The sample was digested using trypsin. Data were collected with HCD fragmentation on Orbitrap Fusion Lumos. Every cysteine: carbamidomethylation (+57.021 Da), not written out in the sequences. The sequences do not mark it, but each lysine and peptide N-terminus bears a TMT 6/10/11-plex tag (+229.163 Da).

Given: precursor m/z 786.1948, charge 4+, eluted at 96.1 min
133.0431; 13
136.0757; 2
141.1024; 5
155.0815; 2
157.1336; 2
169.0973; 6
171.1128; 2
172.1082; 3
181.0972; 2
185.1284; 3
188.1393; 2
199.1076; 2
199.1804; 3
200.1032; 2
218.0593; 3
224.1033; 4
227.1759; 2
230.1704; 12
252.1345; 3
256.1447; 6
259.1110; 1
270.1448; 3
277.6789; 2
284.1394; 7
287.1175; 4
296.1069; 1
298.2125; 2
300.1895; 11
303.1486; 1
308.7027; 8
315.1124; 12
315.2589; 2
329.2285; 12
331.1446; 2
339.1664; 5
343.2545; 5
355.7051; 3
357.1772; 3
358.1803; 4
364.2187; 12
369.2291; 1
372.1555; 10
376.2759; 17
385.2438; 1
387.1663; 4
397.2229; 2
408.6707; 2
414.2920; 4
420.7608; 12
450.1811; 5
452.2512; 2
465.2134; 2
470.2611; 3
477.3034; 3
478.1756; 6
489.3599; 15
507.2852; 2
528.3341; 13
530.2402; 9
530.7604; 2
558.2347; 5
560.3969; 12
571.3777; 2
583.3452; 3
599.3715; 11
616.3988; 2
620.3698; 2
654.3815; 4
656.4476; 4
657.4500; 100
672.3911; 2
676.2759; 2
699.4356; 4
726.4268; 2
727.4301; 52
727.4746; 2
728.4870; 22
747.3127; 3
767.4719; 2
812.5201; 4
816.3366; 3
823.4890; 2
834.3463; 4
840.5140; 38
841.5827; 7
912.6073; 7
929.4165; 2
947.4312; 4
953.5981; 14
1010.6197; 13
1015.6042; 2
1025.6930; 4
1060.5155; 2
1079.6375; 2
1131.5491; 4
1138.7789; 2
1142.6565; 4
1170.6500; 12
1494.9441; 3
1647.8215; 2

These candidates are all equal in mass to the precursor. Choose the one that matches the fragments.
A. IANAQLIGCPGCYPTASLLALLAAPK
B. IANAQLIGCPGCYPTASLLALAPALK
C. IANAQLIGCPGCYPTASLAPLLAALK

Final answer: B, IANAQLIGCPGCYPTASLLALAPALK. Ion types: b and y; matched: 18 for A, 20 for B and 17 for C.

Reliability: firm, 99%
Ion assignments: 376.2759 y1; 489.3599 y2; 560.3969 y3; 657.4500 y4; 329.2285 y4(2+); 728.4870 y5; 912.6073 y7; 1025.6930 y8; 1138.7789 y9; 1494.9441 y13; 343.2545 b1; 414.2920 b2; 528.3341 b3; 599.3715 b4; 727.4301 b5; 840.5140 b6; 953.5981 b7; 1010.6197 b8; 1170.6500 b9; 1647.8215 b13; 823.4890 b6-17; 315.2589 a1; 571.3777 a4; 699.4356 a5; 812.5201 a6; 1142.6565 a9; 141.1024 AP-28 internal; 155.0815 PG internal; 157.1336 LA-28 internal; 169.0973 AP internal; 171.1128 IG internal; 172.1082 AQ-28 internal; 181.0972 PT-18 internal; 185.1284 LA internal; 199.1076 PT internal; 199.1804 LI-28 internal; 200.1032 AQ internal; 218.0593 GC internal; 227.1759 LI internal; 252.1345 PTA-18 internal; 270.1448 PTA internal; 298.2125 LLA internal; 315.1124 GCP internal; 331.1446 IGC internal; 357.1772 PTAS internal; 385.2438 ASLL internal; 470.2611 PTASL internal; 478.1756 PGCY internal; 583.3452 PTASLL internal; 676.2759 PGCYPT internal; 133.0431 imm. C(cam); 136.0757 imm. Y; 230.1704 tag ion